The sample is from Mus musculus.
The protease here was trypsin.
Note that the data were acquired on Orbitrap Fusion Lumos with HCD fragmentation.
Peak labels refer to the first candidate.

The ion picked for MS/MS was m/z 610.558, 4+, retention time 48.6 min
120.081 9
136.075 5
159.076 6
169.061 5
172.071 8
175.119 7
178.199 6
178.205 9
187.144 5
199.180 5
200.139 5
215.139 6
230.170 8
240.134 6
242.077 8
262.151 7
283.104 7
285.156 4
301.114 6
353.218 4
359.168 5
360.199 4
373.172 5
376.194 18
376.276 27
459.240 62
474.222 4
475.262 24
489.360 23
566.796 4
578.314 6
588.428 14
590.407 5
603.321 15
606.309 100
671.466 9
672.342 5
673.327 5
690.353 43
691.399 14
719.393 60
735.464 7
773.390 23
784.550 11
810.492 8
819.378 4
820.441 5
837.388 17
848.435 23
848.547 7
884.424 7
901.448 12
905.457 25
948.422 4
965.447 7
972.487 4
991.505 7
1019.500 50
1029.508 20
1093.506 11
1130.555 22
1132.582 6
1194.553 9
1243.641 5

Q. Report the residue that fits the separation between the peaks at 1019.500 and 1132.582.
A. Taking the difference yields 113.082, in agreement with leucine or isoleucine (L/I), residue mass 113.084.

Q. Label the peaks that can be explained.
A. 606.309 b4 | 459.240 b3 | 719.393 b5 | 1019.500 b8 | 690.353 y6 | 905.457 b7 | 475.262 y4 | 773.390 y7-CH4SO | 848.435 b6 | 1130.555 y11-CH4SO | 1029.508 y10-CH4SO | 376.194 y3 | 837.388 y7 | 603.321 y5 | 691.399 a5 | 901.448 y8-CH4SO | 1093.506 y10 | 120.081 imm. F | 1194.553 y11 | 230.170 intact tag | 172.071 internal GN | 283.104 internal EGN-H2O | 262.151 y2 | 175.119 y1 | 965.447 y8 | 991.505 a8 | 159.076 internal TG | 578.314 a4 | 215.139 internal IT | 1132.582 b9 | 301.114 internal EGN | 673.327 y6-NH3 | 672.342 y6-H2O | 359.168 y3-NH3 | 820.441 a6 | 1243.641 y12-CH4SO | 187.144 internal IT-CO | 474.222 y8-H2O++ | 285.156 internal GNI | 972.487 y9-CH4SO | 948.422 y8-NH3 | 819.378 y7-H2O

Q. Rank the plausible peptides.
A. [TMT6plex]-GGDFLEGNIITGAQM[Oxidation]SQVNSR, probability 99%

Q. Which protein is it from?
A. Peroxisomal acyl-coenzyme A oxidase 1 (Acox1, Q9R0H0), residues 571 to 591; the same sequence is also encoded elsewhere (other genes: 1).

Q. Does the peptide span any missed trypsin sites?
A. None present.

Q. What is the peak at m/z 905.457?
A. The peak at m/z 905.457 is the ion b7, which here means the first 7 residues (GGDFLEG), charge 1+.